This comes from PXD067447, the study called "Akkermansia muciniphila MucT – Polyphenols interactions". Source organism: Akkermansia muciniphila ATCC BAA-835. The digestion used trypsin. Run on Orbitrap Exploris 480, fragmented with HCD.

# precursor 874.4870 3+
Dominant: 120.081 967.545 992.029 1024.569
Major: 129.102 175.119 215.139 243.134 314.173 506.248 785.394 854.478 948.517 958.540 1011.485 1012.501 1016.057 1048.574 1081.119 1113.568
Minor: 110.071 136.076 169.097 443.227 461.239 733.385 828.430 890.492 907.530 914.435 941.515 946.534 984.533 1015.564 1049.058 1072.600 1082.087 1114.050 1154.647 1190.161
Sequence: ELAFLNPGLVIELIDEREAPARR (good)
PTMs: none
Formula: C117H193N33O35
Error: +2.1 ppm
Intensity explained: 52%
Bond coverage: 7 of 22
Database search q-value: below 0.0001
Protein: DNA gyrase subunit B (gyrB, B2URM5)
Position in protein: 210-232
Stretches of unproven order: E1-L2, P7-D15, E16-R22
Marked peaks: 175.12 y1; 984.53 y8; 967.55 y17²⁺; 1024.57 y18²⁺; 1081.12 y19²⁺; 1154.65 y20²⁺; 1190.16 y21²⁺; 243.13 b2; 314.17 b3; 461.24 b4; 958.54 y17-H2O²⁺; 1015.56 y18-H2O²⁺; 1016.06 y18-NH3²⁺; 1072.60 y19-NH3²⁺; 443.23 b4-H2O; 215.14 a2; 169.10 int AP; 120.08 immonium F